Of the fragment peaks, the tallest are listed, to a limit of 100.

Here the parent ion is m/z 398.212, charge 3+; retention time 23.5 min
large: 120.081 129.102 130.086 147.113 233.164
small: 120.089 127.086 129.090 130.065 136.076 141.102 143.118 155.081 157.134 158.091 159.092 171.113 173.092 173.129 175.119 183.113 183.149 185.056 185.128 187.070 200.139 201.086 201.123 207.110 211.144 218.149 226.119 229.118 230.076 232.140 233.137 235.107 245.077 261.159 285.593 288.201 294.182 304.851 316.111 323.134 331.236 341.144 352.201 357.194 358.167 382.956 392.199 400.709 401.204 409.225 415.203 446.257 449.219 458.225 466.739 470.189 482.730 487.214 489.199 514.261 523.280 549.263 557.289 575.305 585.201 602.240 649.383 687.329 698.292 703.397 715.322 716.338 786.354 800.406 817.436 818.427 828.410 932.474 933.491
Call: FLDNKEDIAK (99%)
PTMs: none
Elemental formula: C53H85N13O18
Observed mass: 1191.614 Da
Stretches of unproven order: none
Peak assignments: immonium F at 120.081; y1-H2O at 129.102; y1-NH3 at 130.086; y1 at 147.113; int(IA-CO) at 157.134; int(IA) at 185.128; y2-H2O at 200.139; y2-NH3 at 201.123; y2 at 218.149; int(LD) at 229.118; int(DN) at 230.076; a2 at 233.164; int(ED) at 245.077; b2 at 261.159; y3 at 331.236; y6^2 at 352.201; y7-NH3^2 at 400.709; y7^2 at 409.225; y4 at 446.257; y8-NH3^2 at 458.225; y8^2 at 466.739; int(DNKE) at 487.214; y9^2 at 523.280; y5-H2O at 557.289; y5 at 575.305; y6 at 703.397; y7-NH3 at 800.406; y7 at 817.436; y8 at 932.474

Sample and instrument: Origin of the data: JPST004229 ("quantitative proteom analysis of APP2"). The biological source of the sample is Arabidopsis thaliana. The protease used was trypsin. Spectra from Orbitrap Exploris 480, fragmentation method HCD.